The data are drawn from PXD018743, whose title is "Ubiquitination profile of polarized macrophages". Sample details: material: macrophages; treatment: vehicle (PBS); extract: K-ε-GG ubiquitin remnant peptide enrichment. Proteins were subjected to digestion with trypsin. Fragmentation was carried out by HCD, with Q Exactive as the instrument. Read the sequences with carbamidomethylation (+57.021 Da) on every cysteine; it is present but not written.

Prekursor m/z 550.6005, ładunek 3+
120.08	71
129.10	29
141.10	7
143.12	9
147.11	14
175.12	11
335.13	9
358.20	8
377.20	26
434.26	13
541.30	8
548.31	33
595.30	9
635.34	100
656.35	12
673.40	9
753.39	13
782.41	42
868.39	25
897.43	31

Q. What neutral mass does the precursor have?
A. By the relation M = (m/z − 1.00728) × 3, M is 1648.780 Da.

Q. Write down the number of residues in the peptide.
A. A total of 14 residues.

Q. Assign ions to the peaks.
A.
y1 +K: 147.11
y5: 548.31
y6 +S: 635.34
y7 +F: 782.41
y8 +D: 897.43
b4: 595.30
b7 +GTD: 868.39
y1-18: 129.10
Imm-F: 120.08

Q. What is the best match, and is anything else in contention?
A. K[GG]HNTGTDFSNSSIK (99%)

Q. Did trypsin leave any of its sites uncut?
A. No site was missed.

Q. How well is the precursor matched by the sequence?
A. Compared with the calculated m/z (550.6008), the error amounts to -0.5 ppm.